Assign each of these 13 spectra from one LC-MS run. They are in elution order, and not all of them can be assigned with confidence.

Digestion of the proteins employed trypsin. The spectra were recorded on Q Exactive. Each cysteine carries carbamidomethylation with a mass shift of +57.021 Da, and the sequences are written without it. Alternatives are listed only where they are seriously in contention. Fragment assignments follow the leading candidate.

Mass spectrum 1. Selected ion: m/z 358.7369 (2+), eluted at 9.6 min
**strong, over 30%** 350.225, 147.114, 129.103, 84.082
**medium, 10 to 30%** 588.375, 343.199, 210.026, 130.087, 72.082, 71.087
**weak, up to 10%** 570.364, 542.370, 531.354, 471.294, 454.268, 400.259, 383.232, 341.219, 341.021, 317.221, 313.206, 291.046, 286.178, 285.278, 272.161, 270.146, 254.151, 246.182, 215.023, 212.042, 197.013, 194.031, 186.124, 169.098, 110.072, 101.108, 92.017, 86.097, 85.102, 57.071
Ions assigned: 147.114 (y1 +K), 246.182 (y2 +V), 317.221 (y3 +A), 531.354 (y5 +TI), 588.375 (y6 +G), 186.124 (b2 +KG), 400.259 (b4 +TI), 471.294 (b5 +A), 570.364 (b6 +V), 129.103 (y1-H2O), 130.087 (y1-NH3), 286.178 (y6-NH3^2+), 169.098 (b2-NH3), 270.146 (b3-NH3), 383.232 (b4-NH3), 454.268 (b5-NH3), 101.108 (a1), 542.370 (a6), 350.225 (precursor-NH3^2+), 254.151 (int(GTI-H2O)), 272.161 (int(GTI)), 343.199 (int(GTIA)), 72.082 (V immonium), 84.082 (K-NH3 immonium), 86.097 (L/I immonium)
Sequence: KGTIAVK (confident)
Residues whose order the peaks leave open: T3-I4

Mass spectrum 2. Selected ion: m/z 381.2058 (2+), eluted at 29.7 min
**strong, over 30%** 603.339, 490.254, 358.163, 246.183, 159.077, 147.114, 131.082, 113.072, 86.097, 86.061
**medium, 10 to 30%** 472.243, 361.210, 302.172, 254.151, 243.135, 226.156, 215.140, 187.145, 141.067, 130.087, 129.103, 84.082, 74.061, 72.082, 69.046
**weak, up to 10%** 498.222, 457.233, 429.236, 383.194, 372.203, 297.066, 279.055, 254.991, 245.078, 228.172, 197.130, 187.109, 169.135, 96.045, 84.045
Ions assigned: 147.114 (y1 +K), 246.183 (y2 +V), 490.254 (y4 +DE), 603.339 (y5 +L), 302.172 (y5^2+), 159.077 (b2 +TG), 129.103 (y1-H2O), 130.087 (y1-NH3), 228.172 (y2-H2O), 472.243 (y4-H2O), 141.067 (b2-H2O), 254.151 (b3-H2O), 498.222 (b5-H2O), 74.061 (a1), 131.082 (a2), 372.203 (precursor-H2O^2+), 245.078 (int(DE)), 358.163 (int(LDE)), 457.233 (int(LDEV)), 72.082 (V immonium), 84.045 (E-H2O immonium), 84.082 (K-NH3 immonium), 86.097 (L/I immonium)
Sequence: TGLDEVK (tentative); or TGLEDVK (doubtful)
The order of two neighbouring residues is in doubt.

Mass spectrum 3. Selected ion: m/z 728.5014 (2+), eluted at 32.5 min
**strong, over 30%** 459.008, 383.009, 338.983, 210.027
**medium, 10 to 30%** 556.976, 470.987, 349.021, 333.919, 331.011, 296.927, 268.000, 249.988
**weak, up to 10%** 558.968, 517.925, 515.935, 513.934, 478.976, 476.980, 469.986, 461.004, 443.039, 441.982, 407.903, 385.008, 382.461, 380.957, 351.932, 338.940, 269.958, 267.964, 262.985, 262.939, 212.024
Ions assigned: no assignments
Sequence: not identified

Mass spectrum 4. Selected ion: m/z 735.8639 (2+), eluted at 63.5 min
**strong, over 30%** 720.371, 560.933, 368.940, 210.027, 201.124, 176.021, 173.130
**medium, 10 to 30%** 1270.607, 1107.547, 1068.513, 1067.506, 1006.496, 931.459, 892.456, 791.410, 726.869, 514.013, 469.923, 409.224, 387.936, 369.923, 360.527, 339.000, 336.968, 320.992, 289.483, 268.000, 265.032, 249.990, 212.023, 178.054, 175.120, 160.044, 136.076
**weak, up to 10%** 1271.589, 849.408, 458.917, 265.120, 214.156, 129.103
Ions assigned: 175.120 (y1 +R), 409.224 (y3 +AY), 720.371 (y6 +PVD), 791.410 (y7 +A), 892.456 (y8 +T), 1006.496 (y9 +N), 1107.547 (y10 +T), 1270.607 (y11 +Y), 201.124 (b2 +TV), 173.130 (a2), 726.869 (precursor-H2O^2+), 136.076 (Y immonium)
Sequence: TVYTNTAPVDAYR (confident)
Residues whose order the peaks leave open: T1-V2, P8-D10, A11-Y12

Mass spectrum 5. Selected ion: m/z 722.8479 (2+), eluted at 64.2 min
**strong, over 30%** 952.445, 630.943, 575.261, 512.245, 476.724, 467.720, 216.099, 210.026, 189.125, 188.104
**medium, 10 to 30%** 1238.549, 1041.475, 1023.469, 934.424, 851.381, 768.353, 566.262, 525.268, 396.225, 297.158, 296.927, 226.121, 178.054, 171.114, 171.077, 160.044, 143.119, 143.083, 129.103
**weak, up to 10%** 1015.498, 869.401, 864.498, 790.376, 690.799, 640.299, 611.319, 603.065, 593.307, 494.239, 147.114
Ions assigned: 189.125 (y2 +VA), 216.099 (b2 +NT), 512.245 (b6), 611.319 (b7 +V), 171.114 (y2-H2O), 494.239 (b6-H2O), 593.307 (b7-H2O), 1238.549 (b13-H2O), 188.104 (a2), 226.121 (int(PGA)), 297.158 (int(PGAA)), 396.225 (int(PGAAV)), 525.268 (int(PGAAVE))
Sequence: NTPGAAVEDQTTAVA (fairly confident)
Residues whose order the peaks leave open: N1-T2, P3-A6, E8-A13, V14-A15

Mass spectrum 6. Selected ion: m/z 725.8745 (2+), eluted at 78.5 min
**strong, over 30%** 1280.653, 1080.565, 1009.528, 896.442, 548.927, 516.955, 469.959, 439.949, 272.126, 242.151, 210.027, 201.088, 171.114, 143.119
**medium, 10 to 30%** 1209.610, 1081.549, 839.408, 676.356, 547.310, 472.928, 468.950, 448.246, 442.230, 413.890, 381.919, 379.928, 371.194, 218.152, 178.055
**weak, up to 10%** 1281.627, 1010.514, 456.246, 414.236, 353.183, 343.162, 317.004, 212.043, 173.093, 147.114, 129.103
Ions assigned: 147.114 (y1 +K), 218.152 (y2 +A), 448.246 (y4 +TE), 547.310 (y5 +V), 676.356 (y6 +E), 896.442 (y8 +GY), 1009.528 (y9 +L), 1080.565 (y10 +A), 1209.610 (y11 +E), 1280.653 (y12 +A), 171.114 (b2 +AV), 242.151 (b3 +A), 371.194 (b4 +E), 442.230 (b5 +A), 129.103 (y1-H2O), 353.183 (b4-H2O), 143.119 (a2), 414.236 (a5), 173.093 (int(AE-CO)), 201.088 (int(AE)), 272.126 (int(AEA))
Sequence: AVAEALGYEVTEAK (confident)
Residues whose order the peaks leave open: A1-V2, G7-Y8, T11-E12

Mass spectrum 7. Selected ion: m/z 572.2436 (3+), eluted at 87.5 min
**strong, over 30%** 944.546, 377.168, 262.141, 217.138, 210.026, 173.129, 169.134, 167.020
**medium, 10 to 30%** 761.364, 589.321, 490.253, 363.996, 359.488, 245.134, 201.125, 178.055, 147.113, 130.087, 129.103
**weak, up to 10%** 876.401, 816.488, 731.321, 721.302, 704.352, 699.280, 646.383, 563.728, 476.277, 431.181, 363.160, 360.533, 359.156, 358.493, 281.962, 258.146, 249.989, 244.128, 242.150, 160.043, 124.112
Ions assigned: 147.113 (y1 +K), 262.141 (y2 +D), 244.128 (b2 +KD), 359.156 (b3 +D), 876.401 (b8), 129.103 (y1-H2O), 130.087 (y1-NH3)
Sequence: KDDLEGFADMSDEDK (leaning)

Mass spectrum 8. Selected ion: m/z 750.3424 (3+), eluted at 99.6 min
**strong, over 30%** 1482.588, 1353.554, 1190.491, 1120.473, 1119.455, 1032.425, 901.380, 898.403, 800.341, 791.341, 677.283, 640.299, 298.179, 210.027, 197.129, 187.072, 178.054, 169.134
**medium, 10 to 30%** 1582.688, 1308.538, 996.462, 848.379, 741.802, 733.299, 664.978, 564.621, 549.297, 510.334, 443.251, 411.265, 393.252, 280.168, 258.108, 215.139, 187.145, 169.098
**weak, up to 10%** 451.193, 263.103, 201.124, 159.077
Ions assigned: 640.299 (y5), 800.341 (y6 +C), 901.380 (y7 +T), 451.193 (y7^2+), 1032.425 (y8 +M), 1119.455 (y9 +S), 1190.491 (y10 +A), 1353.554 (y11 +Y), 677.283 (y11^2+), 1482.588 (y12 +E), 741.802 (y12^2+), 791.341 (y13^2+ +V), 898.403 (y15^2+ +TI), 996.462 (y17^2+ +PV), 187.072 (b2 +AD), 258.108 (b3 +A), 733.299 (y12-NH3^2+), 159.077 (a2), 169.098 (int(AP)), 169.134 (int(PV-CO)), 187.145 (int(TI-CO)), 197.129 (int(PV)), 201.124 (int(VT)), 215.139 (int(TI)), 280.168 (int(PVT-H2O)), 298.179 (int(PVT)), 411.265 (int(PVTI)), 443.251 (int(TIVE)), 510.334 (int(PVTIV))
Sequence: ADAPVTIVEYASMTCPHCAR (confident)
Residues whose order the peaks leave open: A1-D2, P4-V5, T6-I7, P16-R20

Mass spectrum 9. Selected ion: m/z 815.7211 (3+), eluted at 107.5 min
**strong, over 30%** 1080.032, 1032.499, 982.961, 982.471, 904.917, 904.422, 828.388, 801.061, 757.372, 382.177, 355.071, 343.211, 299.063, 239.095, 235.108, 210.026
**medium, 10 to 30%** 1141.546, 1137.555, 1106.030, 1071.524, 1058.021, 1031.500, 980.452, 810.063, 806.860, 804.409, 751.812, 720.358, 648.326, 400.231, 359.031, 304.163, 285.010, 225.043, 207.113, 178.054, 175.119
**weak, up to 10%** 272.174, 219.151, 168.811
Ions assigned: no assignments
Sequence: no confident match

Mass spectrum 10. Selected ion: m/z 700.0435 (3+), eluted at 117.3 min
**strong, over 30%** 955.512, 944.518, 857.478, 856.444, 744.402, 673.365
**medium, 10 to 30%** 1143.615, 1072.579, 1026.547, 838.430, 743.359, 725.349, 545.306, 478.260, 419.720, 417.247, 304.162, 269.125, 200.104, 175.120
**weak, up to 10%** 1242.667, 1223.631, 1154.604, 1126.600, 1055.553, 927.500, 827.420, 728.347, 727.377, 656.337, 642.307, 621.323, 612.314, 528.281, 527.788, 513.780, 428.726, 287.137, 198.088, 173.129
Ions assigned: 175.120 (y1 +R), 304.162 (y2 +E), 417.247 (y3 +L), 545.306 (y4 +Q), 673.365 (y5 +Q), 744.402 (y6 +A), 857.478 (y7 +I), 944.518 (y8 +S), 1072.579 (y9 +Q), 1143.615 (y10 +A), 642.307 (b6), 743.359 (b7 +T), 856.444 (b8 +L), 428.726 (b8^2+), 955.512 (b9 +V), 478.260 (b9^2+), 1026.547 (b10 +A), 513.780 (b10^2+), 1154.604 (b11 +Q), 621.323 (b12^2+ +S), 287.137 (y2-NH3), 528.281 (y4-NH3), 656.337 (y5-NH3), 727.377 (y6-NH3), 927.500 (y8-NH3), 1055.553 (y9-NH3), 527.788 (y9-H2O^2+), 725.349 (b7-H2O), 838.430 (b8-H2O), 419.720 (b8-H2O^2+), 1223.631 (b12-H2O), 612.314 (b12-H2O^2+), 200.104 (int(AQ))
Sequence: KPETDATLVAQSIAQQLER (confident)
Residues whose order the peaks leave open: K1-A6

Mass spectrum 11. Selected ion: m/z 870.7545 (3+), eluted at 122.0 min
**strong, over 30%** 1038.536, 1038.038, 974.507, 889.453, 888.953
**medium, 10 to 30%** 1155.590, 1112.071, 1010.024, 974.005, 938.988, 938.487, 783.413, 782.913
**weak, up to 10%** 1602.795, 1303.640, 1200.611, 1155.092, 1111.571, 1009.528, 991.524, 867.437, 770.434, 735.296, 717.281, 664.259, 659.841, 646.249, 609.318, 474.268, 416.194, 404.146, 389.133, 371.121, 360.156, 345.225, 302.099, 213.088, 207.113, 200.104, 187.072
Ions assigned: 345.225 (y3 +VAR), 474.268 (y4 +E), 991.524 (y8), 609.318 (y10^2+ +PE), 659.841 (y11^2+ +T), 782.913 (y13^2+ +FV), 888.953 (y15^2+ +PD), 938.487 (y16^2+ +V), 974.005 (y17^2+ +A), 1009.528 (y18^2+ +A), 1038.038 (y19^2+ +G), 1111.571 (y20^2+ +F), 1155.092 (y21^2+ +S), 302.099 (b3 +DGE), 389.133 (b4 +S), 664.259 (b7 +FGA), 735.296 (b8 +A), 974.507 (y8-NH3), 1200.611 (y10-NH3), 371.121 (b4-H2O), 646.249 (b7-H2O), 717.281 (b8-H2O), 187.072 (int(GE)), 200.104 (int(GAA)), 213.088 (int(PD)), 360.156 (int(PDF)), 783.413 (y13^2+ isotope), 889.453 (y15^2+ isotope), 938.988 (y16^2+ isotope), 1010.024 (y18^2+ isotope), 1038.536 (y19^2+ isotope), 1112.071 (y20^2+ isotope), 1155.590 (y21^2+ isotope)
Sequence: DGESFGAAVPDFVTPEFVRDEVAR (confident)
Residues whose order the peaks leave open: D1-E3, P10-D11, F12-V13, P15-E16, F17-D20, V22-R24

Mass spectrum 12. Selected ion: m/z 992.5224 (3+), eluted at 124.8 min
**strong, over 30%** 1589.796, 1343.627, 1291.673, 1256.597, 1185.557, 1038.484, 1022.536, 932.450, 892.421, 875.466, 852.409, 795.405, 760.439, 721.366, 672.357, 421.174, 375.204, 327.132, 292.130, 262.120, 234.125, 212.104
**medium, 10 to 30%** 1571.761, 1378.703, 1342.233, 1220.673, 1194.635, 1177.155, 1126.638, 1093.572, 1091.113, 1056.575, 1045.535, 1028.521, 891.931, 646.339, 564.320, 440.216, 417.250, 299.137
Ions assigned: no assignments
Sequence: no peptide assigned

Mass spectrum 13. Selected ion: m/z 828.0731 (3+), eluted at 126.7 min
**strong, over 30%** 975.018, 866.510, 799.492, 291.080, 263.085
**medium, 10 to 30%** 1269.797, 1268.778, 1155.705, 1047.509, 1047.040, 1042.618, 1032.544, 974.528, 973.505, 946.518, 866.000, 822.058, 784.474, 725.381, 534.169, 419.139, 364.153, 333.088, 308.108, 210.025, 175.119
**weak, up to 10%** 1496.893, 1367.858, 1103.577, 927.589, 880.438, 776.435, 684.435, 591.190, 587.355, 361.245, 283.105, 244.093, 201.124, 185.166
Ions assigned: no assignments
Sequence: none found